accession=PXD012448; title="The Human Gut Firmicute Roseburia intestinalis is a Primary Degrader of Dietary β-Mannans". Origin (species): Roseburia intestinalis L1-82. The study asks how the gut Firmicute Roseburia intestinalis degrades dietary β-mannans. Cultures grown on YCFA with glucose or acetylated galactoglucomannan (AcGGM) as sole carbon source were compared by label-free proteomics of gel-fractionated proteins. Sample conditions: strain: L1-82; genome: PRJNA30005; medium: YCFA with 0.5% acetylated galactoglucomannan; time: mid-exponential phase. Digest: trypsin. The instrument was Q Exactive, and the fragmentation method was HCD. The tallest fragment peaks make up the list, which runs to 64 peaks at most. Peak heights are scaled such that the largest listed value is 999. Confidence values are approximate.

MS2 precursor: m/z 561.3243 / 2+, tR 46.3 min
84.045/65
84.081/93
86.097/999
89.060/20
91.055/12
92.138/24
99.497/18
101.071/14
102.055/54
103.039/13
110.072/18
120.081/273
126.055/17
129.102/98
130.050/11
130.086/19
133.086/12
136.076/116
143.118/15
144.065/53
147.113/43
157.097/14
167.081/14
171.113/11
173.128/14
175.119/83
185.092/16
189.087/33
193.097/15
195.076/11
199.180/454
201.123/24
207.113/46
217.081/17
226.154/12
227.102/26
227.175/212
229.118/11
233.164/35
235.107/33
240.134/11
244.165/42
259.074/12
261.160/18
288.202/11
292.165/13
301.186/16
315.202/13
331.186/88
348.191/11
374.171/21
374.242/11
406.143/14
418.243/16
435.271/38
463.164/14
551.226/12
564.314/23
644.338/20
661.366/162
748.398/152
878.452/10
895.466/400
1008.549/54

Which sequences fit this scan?
ILFSPEFLR
Match probability: 0.99

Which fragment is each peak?
imm L/I at 86.10; a2 at 199.18; y7 at 895.47; imm F at 120.08; b2 at 227.18; y5 at 661.37; y6 at 748.40; y5^2+ at 331.19; y1 at 175.12; imm E-H2O at 84.05; imm E at 102.06; y8 at 1008.55; internal FS-CO at 207.11; y3 at 435.27; internal LF-CO at 233.16; internal FS at 235.11; internal PE at 227.10; y4 at 564.31; internal PEF at 374.17; y5-NH3 at 644.34; internal LF at 261.16; internal SP at 185.09; y3-NH3 at 418.24; internal SP-CO at 157.10; internal SP-H2O at 167.08; internal LFS at 348.19; b3 at 374.24; y2 at 288.20

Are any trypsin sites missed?
None.

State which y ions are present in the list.
y1, y2, y3, y4, y5, y6, y7 and y8.

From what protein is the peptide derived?
UDP-glucose 6-dehydrogenase (ROSINTL182_05747, C7G780), residues 169 to 177 (not unique: other genes encoding it, 1).

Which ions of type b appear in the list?
b2 and b3.